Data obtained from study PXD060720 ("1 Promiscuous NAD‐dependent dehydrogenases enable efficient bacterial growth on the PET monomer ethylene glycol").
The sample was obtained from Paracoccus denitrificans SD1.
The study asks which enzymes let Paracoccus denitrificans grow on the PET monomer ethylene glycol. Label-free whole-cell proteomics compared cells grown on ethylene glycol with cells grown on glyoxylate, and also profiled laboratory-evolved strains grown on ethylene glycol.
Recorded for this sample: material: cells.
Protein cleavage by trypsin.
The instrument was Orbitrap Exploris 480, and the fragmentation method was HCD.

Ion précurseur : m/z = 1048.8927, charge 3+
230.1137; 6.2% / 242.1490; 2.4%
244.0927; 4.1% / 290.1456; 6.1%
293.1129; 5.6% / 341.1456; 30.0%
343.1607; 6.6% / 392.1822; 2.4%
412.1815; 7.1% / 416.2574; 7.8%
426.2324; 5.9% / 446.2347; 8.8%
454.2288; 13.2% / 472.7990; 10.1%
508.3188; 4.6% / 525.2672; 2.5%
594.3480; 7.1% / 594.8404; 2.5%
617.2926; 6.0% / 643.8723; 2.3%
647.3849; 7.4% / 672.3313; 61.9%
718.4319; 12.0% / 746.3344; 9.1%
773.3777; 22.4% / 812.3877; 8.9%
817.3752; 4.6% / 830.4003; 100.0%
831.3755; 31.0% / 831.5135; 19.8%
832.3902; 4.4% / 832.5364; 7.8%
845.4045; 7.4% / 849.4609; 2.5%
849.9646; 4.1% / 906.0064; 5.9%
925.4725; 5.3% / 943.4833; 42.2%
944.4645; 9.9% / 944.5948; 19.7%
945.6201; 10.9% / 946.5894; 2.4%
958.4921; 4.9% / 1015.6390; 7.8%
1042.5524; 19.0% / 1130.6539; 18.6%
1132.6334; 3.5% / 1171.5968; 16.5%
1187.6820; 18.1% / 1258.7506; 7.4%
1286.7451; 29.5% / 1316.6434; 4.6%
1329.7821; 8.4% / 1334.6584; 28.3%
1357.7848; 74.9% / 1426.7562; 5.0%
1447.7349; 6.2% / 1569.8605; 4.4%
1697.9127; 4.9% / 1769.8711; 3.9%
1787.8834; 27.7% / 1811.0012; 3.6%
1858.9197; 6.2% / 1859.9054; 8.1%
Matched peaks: 290.1456 [y2 +DR]; 446.2347 [y4 +GV]; 672.3313 [y6 +PE]; 773.3777 [y7 +T]; 830.4003 [y8 +G]; 943.4833 [y9 +L]; 1042.5524 [y10 +V]; 1171.5968 [y11 +E]; 1334.6584 [y12 +Y]; 1447.7349 [y13 +I]; 1787.8834 [y16 +PDQ]; 1858.9197 [y17 +A]; 647.3849 [b5]; 718.4319 [b6 +A]; 831.5135 [b7 +L]; 416.2574 [b7^2]; 944.5948 [b8 +I]; 472.7990 [b8^2]; 1015.6390 [b9 +A]; 508.3188 [b9^2]; 1130.6539 [b10 +D]; 1187.6820 [b11 +G]; 594.3480 [b11^2]; 1286.7451 [b12 +V]; 643.8723 [b12^2]; 1357.7848 [b13 +A]; 1569.8605 [b15 +PD]; 1697.9127 [b16 +Q]; 849.4609 [b16^2]; 1811.0012 [b17 +I]; 906.0064 [b17^2]; 812.3877 [y8-H2O]; 925.4725 [y9-H2O]; 1316.6434 [y12-H2O]; 1769.8711 [y16-H2O]; 1258.7506 [a12]; 1329.7821 [a13]; 242.1490 [internal QI]; 244.0927 [internal DQ]; 293.1129 [internal YE]; 341.1456 [internal PDQ]; 343.1607 [internal ADGV]; 392.1822 [internal YEV]; 412.1815 [internal APDQ]; 454.2288 [internal PDQI]; 617.2926 [internal PDQIY]; 746.3344 [internal PDQIYE]; 849.9646 [b16^2+i]
Proposed sequence: RTLYLALIADGVAPDQIYEVLGTPEGVDR
Estimated confidence: 0.99
Molecular formula: C141H226N36O45
Explained intensity: 86%
Bond coverage: 20 of 28
Stretches of unproven order: R1-L5, P14-D15, P24-E25, G26-V27, D28-R29